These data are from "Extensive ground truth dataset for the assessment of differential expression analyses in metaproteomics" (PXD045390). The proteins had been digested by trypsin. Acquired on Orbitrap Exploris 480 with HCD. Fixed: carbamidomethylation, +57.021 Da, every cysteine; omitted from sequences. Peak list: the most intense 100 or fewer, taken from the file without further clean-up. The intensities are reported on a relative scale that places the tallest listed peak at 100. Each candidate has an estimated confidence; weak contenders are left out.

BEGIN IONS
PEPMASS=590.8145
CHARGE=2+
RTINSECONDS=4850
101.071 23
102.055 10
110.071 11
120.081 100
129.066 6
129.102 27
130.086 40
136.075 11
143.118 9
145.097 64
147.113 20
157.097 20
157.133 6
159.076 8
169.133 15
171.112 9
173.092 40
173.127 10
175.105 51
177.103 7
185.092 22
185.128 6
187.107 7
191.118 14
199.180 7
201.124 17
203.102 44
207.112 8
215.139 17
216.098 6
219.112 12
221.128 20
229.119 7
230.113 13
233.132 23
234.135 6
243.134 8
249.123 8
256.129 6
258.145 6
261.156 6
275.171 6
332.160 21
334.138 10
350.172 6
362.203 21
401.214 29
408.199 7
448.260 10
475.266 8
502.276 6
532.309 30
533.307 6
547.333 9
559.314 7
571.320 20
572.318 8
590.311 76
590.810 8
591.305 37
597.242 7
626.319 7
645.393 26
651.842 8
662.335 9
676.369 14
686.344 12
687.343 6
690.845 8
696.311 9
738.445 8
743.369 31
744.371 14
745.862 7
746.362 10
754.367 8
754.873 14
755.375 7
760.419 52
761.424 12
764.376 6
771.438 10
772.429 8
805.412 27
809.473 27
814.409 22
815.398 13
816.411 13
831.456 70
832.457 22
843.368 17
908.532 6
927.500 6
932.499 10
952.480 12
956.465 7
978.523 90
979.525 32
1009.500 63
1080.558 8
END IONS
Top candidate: TTFADLGLSQK
Confidence: 0.99
Next best: none in contention
PTMs: none
Formula: C52H85N13O18
Calculated mass: 1179.6136 Da
Precursor error: +0.8 ppm
Observed mass: 1179.614 Da
Order taken from the database: G7-L8
Ions assigned: 120.08 (imm F) | 978.52 (y9) | 831.46 (y8) | 760.42 (y7) | 175.11 (a2) | 203.10 (b2) | 130.09 (y1-NH3) | 979.53 (y9 isotope) | 532.31 (y5) | 129.10 (y1-H2O) | 645.39 (y6) | 101.07 (imm Q) | 832.46 (y8 isotope) | 185.09 (b2-H2O) | 332.16 (b3-H2O) | 362.20 (y3) | 147.11 (y1) | 761.42 (y7 isotope) | 334.14 (internal FAD) | 590.81 (prec++) | 258.15 (y2-NH3) | 350.17 (b3) | 275.17 (y2)